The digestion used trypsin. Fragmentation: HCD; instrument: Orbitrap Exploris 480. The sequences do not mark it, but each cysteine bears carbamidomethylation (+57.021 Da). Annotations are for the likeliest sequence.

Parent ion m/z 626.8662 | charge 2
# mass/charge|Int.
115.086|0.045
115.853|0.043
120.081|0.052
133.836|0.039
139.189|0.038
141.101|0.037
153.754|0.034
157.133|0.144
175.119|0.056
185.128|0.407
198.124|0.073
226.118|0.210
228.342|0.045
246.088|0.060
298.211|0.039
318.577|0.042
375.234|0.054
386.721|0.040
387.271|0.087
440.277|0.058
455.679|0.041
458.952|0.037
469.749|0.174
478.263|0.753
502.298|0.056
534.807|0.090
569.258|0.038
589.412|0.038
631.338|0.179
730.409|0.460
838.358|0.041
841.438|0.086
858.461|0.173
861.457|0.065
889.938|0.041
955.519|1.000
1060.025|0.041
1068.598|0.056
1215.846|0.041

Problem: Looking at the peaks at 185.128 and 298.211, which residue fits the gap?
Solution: The match is leucine or isoleucine (L/I): gap 113.083, residue mass 113.084.

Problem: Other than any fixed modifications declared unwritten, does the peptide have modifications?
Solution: No, none.

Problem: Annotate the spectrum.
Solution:
| m/z | ion |
|---|---|
| 175.119 | y1 |
| 387.271 | y3 |
| 502.298 | y4 |
| 631.338 | y5 |
| 730.409 | y6 |
| 858.461 | y7 |
| 955.519 | y8 |
| 478.263 | y8²⁺ |
| 1068.598 | y9 |
| 534.807 | y9²⁺ |
| 185.128 | b2 |
| 298.211 | b3 |
| 841.438 | y7-NH3 |
| 469.749 | y8-NH3²⁺ |
| 157.133 | a2 |
| 198.124 | internal PQ-CO |
| 226.118 | internal PQ |
| 569.258 | internal PQVED |

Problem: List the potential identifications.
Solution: LALPQVEDIVR
Match probability: 99%

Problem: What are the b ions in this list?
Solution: b2 and b3.

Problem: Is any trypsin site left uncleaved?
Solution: Missed cleavages: none.